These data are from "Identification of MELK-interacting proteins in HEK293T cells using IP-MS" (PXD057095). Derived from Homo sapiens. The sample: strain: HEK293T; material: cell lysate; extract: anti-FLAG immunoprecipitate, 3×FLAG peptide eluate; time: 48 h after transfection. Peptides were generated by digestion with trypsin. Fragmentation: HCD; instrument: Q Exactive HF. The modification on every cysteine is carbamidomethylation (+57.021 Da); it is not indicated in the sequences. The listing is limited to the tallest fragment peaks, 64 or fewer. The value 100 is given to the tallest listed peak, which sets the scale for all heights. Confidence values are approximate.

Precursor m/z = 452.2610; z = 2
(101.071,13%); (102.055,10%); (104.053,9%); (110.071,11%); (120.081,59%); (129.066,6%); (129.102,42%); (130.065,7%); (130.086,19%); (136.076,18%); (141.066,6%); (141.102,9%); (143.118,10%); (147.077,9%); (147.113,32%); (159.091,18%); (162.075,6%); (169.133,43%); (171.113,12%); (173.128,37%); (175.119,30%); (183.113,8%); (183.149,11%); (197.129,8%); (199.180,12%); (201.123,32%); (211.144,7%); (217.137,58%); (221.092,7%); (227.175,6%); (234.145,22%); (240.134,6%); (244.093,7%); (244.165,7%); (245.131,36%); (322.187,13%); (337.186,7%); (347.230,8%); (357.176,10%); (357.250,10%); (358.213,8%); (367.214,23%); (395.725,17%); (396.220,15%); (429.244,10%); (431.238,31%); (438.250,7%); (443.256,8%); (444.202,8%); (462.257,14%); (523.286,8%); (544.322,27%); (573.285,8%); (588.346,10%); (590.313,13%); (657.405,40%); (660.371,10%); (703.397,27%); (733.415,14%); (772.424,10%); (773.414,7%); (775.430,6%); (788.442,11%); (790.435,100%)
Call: ISLQDLSK
Estimated probability: 99%
Chemical formula: C39H70N10O14
Mass error: +0.2 ppm
Matched intensity: 38%
Bonds covered: 7 of 7
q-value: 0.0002
Protein match: Protein phosphatase 1 regulatory subunit 12C (PPP1R12C, Q9BZL4)
Species: Homo sapiens
Precursor neutral mass: 902.507 Da
Residues whose order the peaks leave open: none
Interpreted peaks: 101.071 (immonium Q), 129.102 (y1-H2O), 130.086 (y1-NH3), 147.113 (y1), 173.128 (a2), 183.113 (b2-H2O), 201.123 (b2), 234.145 (y2), 347.230 (y3), 357.176 (int. LQD), 395.725 (y7^2+), 443.256 (parent-H2O^2+), 462.257 (y4), 573.285 (y5-NH3), 590.313 (y5), 703.397 (y6), 772.424 (y7-H2O), 773.414 (y7-NH3), 790.435 (y7)